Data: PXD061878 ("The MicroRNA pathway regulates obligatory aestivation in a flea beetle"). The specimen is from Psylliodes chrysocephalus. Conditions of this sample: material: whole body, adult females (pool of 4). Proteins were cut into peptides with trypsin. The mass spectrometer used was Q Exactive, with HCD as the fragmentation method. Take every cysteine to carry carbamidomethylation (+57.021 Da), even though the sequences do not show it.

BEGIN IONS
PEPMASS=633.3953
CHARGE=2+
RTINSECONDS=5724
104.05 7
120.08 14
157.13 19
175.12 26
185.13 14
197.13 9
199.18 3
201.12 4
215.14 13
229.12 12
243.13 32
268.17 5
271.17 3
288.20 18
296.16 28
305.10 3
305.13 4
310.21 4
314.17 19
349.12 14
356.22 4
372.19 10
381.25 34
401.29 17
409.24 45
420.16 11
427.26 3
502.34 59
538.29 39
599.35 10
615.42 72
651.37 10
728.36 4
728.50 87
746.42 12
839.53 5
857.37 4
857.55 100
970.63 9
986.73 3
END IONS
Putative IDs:
  [Gln->pyro-Glu]-QIALELLTIIR | confident, 99%
PTMs: cyclisation to pyroglutamate on the N-terminus
Chemical formula: C59H104N14O16
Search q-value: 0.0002
Taxon: Psylliodes chrysocephalus
Precursor neutral mass: 1264.776 Da
Explained peaks: internal-IA-CO (157.13) | y(1) (175.12) | internal-IA (185.13) | a(2) (197.13) | internal-LT (215.14) | internal-LE (243.13) | a(3) (268.17) | y(2) (288.20) | b(3) (296.16) | internal-ALE (314.17) | internal-LEL (356.22) | a(4) (381.25) | y(3) (401.29) | b(4) (409.24) | internal-IALE (427.26) | y(4) (502.34) | b(5) (538.29) | y(5) (615.42) | b(6) (651.37) | y(6) (728.50) | y(7)-H2O (839.53) | y(7) (857.55) | y(8) (970.63)